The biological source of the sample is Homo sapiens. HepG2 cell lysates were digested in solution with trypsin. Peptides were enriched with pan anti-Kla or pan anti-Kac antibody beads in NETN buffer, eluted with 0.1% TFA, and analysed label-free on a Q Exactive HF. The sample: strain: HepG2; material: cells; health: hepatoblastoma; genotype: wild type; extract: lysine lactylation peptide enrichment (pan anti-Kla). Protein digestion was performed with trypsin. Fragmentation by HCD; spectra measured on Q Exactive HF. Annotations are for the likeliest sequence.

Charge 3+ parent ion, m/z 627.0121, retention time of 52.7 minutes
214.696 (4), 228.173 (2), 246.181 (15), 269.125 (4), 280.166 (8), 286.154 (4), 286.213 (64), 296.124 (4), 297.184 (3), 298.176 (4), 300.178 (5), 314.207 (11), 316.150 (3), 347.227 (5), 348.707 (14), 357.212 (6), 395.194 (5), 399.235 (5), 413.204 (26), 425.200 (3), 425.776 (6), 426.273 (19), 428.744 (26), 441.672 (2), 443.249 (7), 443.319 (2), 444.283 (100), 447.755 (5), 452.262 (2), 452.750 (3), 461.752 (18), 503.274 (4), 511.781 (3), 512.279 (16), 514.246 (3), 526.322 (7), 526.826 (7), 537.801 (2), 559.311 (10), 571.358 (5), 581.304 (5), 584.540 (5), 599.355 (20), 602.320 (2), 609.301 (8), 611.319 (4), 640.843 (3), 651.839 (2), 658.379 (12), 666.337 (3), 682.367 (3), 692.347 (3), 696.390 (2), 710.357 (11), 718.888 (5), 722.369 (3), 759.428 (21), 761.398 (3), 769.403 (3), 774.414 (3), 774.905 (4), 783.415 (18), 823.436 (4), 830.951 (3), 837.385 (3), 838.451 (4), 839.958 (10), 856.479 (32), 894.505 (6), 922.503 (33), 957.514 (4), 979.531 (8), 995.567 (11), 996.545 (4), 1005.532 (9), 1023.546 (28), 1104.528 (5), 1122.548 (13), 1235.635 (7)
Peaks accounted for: 228.17 y2-18, 246.18 y2, 280.17 int(PTV-18), 286.15 int(ER), 286.21 a2, 297.18 b2-17, 298.18 int(PTV), 300.18 b4^2, 314.21 b2, 316.15 int(TVD), 347.23 y3, 348.71 b5^2, 399.24 int(LER), 413.20 int(PTVD), 426.27 y4-18, 428.74 y8^2, 443.25 b3, 444.28 y4, 452.75 b7-18^2, 461.75 b7^2, 503.27 b8-18^2, 512.28 b8^2, 559.31 y5, 571.36 a4, 599.36 b4, 602.32 b10-18^2, 640.84 y12^2, 658.38 y6, 718.89 y13^2, 759.43 y7, 774.41 y14-18^2, 774.91 y14-17^2, 783.42 y14^2, 830.95 y15-18^2, 839.96 y15^2, 856.48 y8, 894.51 a7, 922.50 b7, 957.51 y9, 1005.53 b8-18, 1023.55 b8
Match: K(lac)LERPPETPTVDPTVK
Estimated probability: 90%
Alternative assignments: none
Mods: lactylation on K1
Explained intensity: 77%
Bonds covered: 13 of 15
Protein: Chromodomain-helicase-DNA-binding protein 4 (CHD4, Q14839)
Position in protein: 696-711
Species: Homo sapiens
Stretches of unproven order: P6-E7, V15-K16